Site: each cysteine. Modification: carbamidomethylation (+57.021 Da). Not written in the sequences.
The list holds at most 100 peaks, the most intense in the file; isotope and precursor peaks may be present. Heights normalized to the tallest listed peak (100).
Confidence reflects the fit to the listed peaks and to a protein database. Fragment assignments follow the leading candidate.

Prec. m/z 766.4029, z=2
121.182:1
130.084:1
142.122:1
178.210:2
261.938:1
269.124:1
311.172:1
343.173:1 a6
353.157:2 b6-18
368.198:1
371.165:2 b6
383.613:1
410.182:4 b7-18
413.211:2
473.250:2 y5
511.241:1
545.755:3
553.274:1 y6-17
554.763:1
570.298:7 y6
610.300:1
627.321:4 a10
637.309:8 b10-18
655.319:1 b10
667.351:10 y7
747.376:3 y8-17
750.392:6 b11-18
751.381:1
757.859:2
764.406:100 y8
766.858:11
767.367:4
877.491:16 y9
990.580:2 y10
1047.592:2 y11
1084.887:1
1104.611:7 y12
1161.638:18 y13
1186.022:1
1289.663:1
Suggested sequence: GGGAGAGGGLLPPPPGGSR [99%]
Modifications: none; Molecular formula: C65H106N22O21; Calculated monoisotopic mass: 1530.7903 Da; Mass error: +0.6 ppm; Intensity explained: 83%; Species: Trichoplusia ni; Residues whose order the peaks leave open: G1-A6, P15-R19

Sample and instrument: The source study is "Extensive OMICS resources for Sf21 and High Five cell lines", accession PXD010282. The study covers Spodoptera frugiperda and Trichoplusia ni. For digestion, trypsin was used. These are deconvoluted peaks, so an ion of higher charge, the precursor included, can appear at its 1+ m/z.